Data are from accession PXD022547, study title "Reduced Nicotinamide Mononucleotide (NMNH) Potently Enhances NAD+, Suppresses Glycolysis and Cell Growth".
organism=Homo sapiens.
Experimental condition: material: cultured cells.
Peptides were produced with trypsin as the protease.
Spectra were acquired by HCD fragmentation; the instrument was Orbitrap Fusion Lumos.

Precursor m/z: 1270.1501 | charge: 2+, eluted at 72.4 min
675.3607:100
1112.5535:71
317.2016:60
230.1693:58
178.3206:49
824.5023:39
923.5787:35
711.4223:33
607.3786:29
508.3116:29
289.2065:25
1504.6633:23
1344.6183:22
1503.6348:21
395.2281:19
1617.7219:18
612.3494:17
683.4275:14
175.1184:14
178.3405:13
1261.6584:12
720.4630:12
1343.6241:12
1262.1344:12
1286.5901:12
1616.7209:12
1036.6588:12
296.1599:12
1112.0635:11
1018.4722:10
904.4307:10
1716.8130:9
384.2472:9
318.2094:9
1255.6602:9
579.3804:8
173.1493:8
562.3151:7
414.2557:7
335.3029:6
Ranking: {"[TMT6plex]-SPPTVLVIC[Carbamidomethyl]GPGNNGGDGLVC[Carbamidomethyl]AR": "99%"}
PTMs: a TMT 6/10/11-plex tag on the N-terminus, carbamidomethylation on C9 and carbamidomethylation on C21; Intensity explained: 68%; Bond coverage: 13 of 22; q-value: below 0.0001; Protein: NAD(P)H-hydrate epimerase (NAXE, Q8NCW5); Species: Homo sapiens; Observed mass: 2538.286 Da; Stretches of unproven order: P3-T4, P11-N13, G15-D17, G18-A22
Interpreted peaks:
* 175.1184 = y1
* 230.1693 = intact tag
* 289.2065 = a1
* 296.1599 = PPT internal
* 317.2016 = b1
* 395.2281 = PPTV internal
* 414.2557 = b2
* 508.3116 = PPTVL internal
* 607.3786 = PPTVLV internal
* 612.3494 = b4
* 675.3607 = y6
* 683.4275 = a5
* 711.4223 = b5
* 824.5023 = b6
* 904.4307 = y9
* 923.5787 = b7
* 1018.4722 = y10
* 1036.6588 = b8
* 1112.0635 = y22²⁺
* 1286.5901 = y13
* 1343.6241 = y14
* 1503.6348 = y15
* 1616.7209 = y16
* 1617.7219 = y16 M+1